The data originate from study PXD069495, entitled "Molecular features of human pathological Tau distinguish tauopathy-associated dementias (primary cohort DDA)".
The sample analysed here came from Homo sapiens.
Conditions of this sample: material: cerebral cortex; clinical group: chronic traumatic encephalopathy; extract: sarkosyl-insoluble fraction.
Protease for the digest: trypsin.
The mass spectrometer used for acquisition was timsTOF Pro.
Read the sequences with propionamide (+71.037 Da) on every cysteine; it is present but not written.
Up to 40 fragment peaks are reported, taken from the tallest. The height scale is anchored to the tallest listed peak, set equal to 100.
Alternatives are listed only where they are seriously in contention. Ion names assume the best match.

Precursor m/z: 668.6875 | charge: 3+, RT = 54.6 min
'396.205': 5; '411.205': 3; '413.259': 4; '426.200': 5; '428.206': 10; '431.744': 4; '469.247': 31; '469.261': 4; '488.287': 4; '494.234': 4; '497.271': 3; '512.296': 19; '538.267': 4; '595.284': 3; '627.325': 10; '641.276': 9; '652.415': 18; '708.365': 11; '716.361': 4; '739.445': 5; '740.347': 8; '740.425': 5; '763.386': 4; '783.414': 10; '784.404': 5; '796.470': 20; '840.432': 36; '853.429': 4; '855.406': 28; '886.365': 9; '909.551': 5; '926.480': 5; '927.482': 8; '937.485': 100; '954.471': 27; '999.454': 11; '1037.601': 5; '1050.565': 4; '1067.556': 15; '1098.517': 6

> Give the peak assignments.
* 512.296 = y4
* 627.325 = y5
* 783.414 = y7
* 840.432 = y8
* 937.485 = y9
* 469.247 = y9(2+)
* 1050.565 = y10
* 538.267 = b5
* 595.284 = b6
* 708.365 = b7
* 855.406 = b8
* 428.206 = b8(2+)
* 954.471 = b9
* 1067.556 = b10
* 396.205 = y3-17
* 926.480 = a9
* 426.200 = PGGVD internal

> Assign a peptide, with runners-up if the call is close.
TIDAHGLM[Oxidation]VLPGGVDVHTR (prob. 0.99)

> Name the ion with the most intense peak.
The ion at m/z 937.485 is y9, corresponding to the last 9 residues (PGGVDVHTR), charge 1+.